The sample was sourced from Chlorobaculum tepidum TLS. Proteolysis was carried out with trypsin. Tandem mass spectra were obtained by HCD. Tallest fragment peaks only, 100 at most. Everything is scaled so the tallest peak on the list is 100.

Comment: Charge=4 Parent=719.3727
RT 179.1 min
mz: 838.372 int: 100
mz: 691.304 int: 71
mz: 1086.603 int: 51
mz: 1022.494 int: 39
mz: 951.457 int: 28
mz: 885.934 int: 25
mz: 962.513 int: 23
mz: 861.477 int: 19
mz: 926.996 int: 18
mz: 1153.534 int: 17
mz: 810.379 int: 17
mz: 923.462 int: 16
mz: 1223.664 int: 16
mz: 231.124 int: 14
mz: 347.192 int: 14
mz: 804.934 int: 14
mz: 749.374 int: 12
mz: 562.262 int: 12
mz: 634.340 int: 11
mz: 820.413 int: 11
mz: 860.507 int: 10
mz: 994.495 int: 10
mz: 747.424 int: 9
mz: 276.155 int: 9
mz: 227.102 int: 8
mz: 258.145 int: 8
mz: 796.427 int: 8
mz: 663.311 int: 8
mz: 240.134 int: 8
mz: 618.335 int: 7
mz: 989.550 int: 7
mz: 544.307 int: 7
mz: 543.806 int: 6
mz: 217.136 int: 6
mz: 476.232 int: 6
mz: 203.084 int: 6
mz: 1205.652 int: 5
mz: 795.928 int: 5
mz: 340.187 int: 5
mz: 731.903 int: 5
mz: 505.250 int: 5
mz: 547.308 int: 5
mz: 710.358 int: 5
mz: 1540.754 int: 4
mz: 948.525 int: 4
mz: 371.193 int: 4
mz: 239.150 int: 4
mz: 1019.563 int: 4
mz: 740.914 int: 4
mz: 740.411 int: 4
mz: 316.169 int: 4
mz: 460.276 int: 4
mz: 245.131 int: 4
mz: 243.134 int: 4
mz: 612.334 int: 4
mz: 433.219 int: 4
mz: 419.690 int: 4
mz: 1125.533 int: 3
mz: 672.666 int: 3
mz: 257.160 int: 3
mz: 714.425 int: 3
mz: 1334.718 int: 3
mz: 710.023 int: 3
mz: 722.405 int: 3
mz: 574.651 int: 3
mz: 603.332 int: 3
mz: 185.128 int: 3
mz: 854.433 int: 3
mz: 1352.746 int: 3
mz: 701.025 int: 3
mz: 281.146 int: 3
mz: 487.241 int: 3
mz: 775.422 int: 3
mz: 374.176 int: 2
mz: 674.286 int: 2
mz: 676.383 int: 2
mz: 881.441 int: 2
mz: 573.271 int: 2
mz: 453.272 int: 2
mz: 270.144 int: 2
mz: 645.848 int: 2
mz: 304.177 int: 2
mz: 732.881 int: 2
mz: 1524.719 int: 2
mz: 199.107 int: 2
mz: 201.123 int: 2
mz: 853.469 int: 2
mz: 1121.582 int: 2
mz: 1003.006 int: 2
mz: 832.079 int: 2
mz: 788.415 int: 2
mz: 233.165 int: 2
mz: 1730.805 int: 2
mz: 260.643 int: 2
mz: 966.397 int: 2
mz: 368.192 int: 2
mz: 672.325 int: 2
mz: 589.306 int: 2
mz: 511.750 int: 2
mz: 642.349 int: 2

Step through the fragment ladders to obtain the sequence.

A neutral mass of 2873.462 Da follows from the precursor at m/z 719.3727 with charge 4+.

y-ion series, C-terminus onward, starting at 19.018 (water plus a proton):
y2 276.155: +257.137 = a gap, perhaps E + K, or R + T
y3 347.192: +71.037 = A
y4 460.276: +113.084 = L/I
y5 547.308: +87.032 = S
y6 634.340: +87.032 = S
y7 747.424: +113.084 = L/I
y8 860.507: +113.083 = L/I
y9 989.550: +129.043 = E
y10 1086.603: +97.053 = P
y11 1223.664: +137.061 = H
From the last y ion to the intact peptide (MH+): 1650.80 = unidentified residues

b ladder, read from the N-terminal end, beginning with a proton (1.007):
b2 304.177: +303.170 = a gap, perhaps F + R
b3 433.219: +129.042 = E
b4 562.262: +129.043 = E
b5 691.304: +129.042 = E
b6 838.372: +147.068 = F
b7 951.457: +113.085 = L/I
b8 1022.494: +71.037 = A
b9 1153.534: +131.040 = M

Given the precursor mass, the b ion at 1153.534 and the y ion at 1223.664 break bonds that are 498.28 apart: unidentified residues

What the steps support is <gap 303.170>EEEFLAM<gap 498.28>HPELLSSLA<gap 257.137>; they leave the rest open. I and L are not distinguished.

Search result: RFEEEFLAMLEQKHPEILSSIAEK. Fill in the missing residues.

303.170: RF, 303.170 by calculation
498.28: LEQK, 498.280 by calculation
257.137: EK, 257.138 by calculation
Whole peptide: calculated 2873.463 Da, measured 2873.462.

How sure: confident
Fragment annotation: 276.155 y2 +EK; 347.192 y3 +A; 460.276 y4 +I; 547.308 y5 +S; 634.340 y6 +S; 747.424 y7 +L; 860.507 y8 +I; 989.550 y9 +E; 1086.603 y10 +P; 543.806 y10++; 1223.664 y11 +H; 612.334 y11++; 676.383 y12++ +K; 740.411 y13++ +Q; 804.934 y14++ +E; 861.477 y15++ +L; 574.651 y15+++; 926.996 y16++ +M; 618.335 y16+++; 962.513 y17++ +A; 304.177 b2 +RF; 433.219 b3 +E; 562.262 b4 +E; 691.304 b5 +E; 838.372 b6 +F; 419.690 b6++; 951.457 b7 +L; 476.232 b7++; 1022.494 b8 +A; 511.750 b8++; 1153.534 b9 +M; 672.325 b16+++; 710.023 b17+++ +I; 258.145 y2-H2O; 1205.652 y11-H2O; 603.332 y11-H2O++; 1334.718 y12-NH3; 731.903 y13-NH3++; 795.928 y14-H2O++; 885.934 b14-H2O++; 663.311 a5; 810.379 a6; 923.462 a7; 994.495 a8; 1125.533 a9; 185.128 int(LA); 199.107 int(PE-CO); 201.123 int(LS); 203.084 int(AM); 217.136 int(ML-CO); 227.102 int(PE); 243.134 int(LE); 245.131 int(ML); 257.160 int(QK); 316.169 int(LAM); 340.187 int(PEI); 371.193 int(LEQ); 374.176 int(MLE); 453.272 int(PEIL); 544.307 y10++ iso1; 710.358 b17+++ iso1; 740.914 y13++ iso1; 796.427 y14-H2O++ iso1